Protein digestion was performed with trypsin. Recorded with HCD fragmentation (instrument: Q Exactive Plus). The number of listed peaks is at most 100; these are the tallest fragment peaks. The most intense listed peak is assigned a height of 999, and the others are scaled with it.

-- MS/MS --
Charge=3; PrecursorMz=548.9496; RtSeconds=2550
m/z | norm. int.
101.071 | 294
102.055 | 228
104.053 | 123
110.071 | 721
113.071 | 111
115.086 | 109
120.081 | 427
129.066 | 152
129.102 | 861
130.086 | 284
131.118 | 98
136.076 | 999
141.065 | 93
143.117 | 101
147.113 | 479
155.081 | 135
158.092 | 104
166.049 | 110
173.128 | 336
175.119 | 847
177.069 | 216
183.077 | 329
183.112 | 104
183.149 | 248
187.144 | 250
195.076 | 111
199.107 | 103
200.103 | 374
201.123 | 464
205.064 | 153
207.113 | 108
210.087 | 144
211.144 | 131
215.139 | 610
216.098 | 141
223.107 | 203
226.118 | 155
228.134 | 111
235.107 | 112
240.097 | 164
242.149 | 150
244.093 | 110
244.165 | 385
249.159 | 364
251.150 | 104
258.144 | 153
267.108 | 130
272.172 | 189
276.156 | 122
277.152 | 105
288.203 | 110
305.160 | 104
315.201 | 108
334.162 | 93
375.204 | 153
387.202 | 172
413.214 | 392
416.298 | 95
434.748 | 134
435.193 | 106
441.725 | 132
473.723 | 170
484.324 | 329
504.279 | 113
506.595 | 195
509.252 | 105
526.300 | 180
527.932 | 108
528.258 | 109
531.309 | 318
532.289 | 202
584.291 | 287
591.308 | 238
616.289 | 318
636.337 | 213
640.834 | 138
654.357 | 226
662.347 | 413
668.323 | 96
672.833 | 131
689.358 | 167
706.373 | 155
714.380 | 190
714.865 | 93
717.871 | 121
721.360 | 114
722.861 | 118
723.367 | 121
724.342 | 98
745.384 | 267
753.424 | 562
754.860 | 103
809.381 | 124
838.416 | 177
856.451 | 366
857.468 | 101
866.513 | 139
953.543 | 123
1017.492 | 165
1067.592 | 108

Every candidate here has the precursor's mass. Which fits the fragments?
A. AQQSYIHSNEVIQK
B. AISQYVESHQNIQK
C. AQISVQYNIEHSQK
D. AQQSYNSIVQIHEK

Option D, AQQSYNSIVQIHEK.

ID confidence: 99%
Matched peaks:
m/z 136.076: immonium Y
m/z 129.102: y1-H2O+
m/z 110.071: immonium H
m/z 753.424: y6+
m/z 147.113: y1+
m/z 413.214: y3+
m/z 200.103: b2+
m/z 183.077: b2-NH3+
m/z 101.071: immonium Q
m/z 130.086: y1-NH3+
m/z 102.055: immonium E
m/z 654.357: y5+
m/z 526.300: y4+
m/z 258.144: y2-H2O+
m/z 866.513: y7+
m/z 953.543: y8+
m/z 276.156: y2+
m/z 723.367: y12++
m/z 1067.592: y9+
m/z 207.113: y3++
m/z 714.865: y12-NH3++
Likely also present: M(+15.99)GPLGLDHM(+15.99)ASSIER [z=3] - y1+ 175.119, b2+ 205.064, y4+ 504.279, y5+ 591.308, y6+ 662.347, y7+ 809.381